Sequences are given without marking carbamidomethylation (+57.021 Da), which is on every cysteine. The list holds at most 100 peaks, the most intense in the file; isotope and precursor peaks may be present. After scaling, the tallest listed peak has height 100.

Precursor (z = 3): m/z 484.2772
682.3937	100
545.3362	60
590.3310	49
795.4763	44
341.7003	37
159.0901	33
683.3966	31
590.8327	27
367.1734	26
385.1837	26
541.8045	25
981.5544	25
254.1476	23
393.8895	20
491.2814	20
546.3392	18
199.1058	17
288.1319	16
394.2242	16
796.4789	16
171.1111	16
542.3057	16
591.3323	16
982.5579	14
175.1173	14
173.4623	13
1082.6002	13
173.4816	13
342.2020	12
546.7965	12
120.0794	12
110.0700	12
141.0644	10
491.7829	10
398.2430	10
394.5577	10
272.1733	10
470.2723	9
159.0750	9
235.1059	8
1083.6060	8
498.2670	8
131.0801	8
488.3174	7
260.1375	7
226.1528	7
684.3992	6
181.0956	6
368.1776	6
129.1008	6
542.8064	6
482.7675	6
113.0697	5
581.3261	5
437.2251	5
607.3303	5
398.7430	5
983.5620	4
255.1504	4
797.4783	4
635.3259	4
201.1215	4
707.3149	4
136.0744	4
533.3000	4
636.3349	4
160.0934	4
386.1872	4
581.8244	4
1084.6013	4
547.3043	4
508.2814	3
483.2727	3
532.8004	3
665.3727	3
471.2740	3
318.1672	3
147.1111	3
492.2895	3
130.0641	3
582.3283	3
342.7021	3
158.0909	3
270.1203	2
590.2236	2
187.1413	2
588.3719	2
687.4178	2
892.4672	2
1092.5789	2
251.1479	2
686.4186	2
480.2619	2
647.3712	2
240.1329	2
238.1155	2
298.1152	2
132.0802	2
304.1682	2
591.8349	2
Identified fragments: y6 (682.3937), y5 (545.3362), y10(2+) (590.3310), y7 (795.4763), y6(2+) (341.7003), imm. W (159.0901), y6 isotope (683.3966), y10(2+) isotope (590.8327), int PTW-H2O (367.1734), int PTW (385.1837), y9(2+) (541.8045), y8 (981.5544), b3-H2O (254.1476), y10(3+) (393.8895), y8(2+) (491.2814), y5 isotope (546.3392), int PT (199.1058), int TW (288.1319), y10(3+) isotope (394.2242), y7 isotope (796.4789), int PT-CO (171.1111), y9(2+) isotope (542.3057), y10(2+) 2nd isotope (591.3323), y8 isotope (982.5579), y1 (175.1173), y9 (1082.6002), y6(2+) isotope (342.2020), imm. H (110.0700), b2-H2O (141.0644), y8(2+) isotope (491.7829), y7(2+) (398.2430), y10(3+) 2nd isotope (394.5577), b2 (159.0750), y9 isotope (1083.6060), int IPTW (498.2670), a2 (131.0801), y4 (488.3174), int TW-CO (260.1375), y6 2nd isotope (684.3992), int PT-H2O (181.0956), int PTW-H2O isotope (368.1776), y9(2+) 2nd isotope (542.8064), y10-H2O(2+) (581.3261), int WIH (437.2251), y7(2+) isotope (398.7430), y8 2nd isotope (983.5620), b3-H2O isotope (255.1504), y7 2nd isotope (797.4783), int PTWIH (635.3259), int SL (201.1215), y9-H2O(2+) isotope (533.3000), imm. W isotope (160.0934), int PTW isotope (386.1872), y10-H2O(2+) isotope (581.8244), y9 2nd isotope (1084.6013), y9-H2O(2+) (532.8004), y6-NH3 (665.3727), y8(2+) 2nd isotope (492.2895), y10-H2O(2+) 2nd isotope (582.3283), y6(2+) 2nd isotope (342.7021), y1-NH3 (158.0909), int TW-H2O (270.1203), int IH (251.1479), y10(2+) 3rd isotope (591.8349)
Leading candidate: GTIPTWIHGSLLR - very high
Elemental formula: C67H107N19O17
Calculated monoisotopic mass: 1449.8092 Da
Error: +0.4 ppm
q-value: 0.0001
Source protein: Carotenoid-cleaving dioxygenase, mitochondrial (H4Q32_002964, A0ABQ8MPE0)
Precursor neutral mass: 1449.810 Da
Order taken from the database: G1-T2, S10-L12

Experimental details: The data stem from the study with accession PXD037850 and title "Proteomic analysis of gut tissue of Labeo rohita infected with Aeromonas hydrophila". Species sampled: Labeo rohita. The sample: material: intestine tissue; treatment: vehicle (PBS injection); time: 48 hours post infection. The enzyme used for digestion was trypsin. Mass spectrometer Orbitrap Fusion, fragmentation HCD.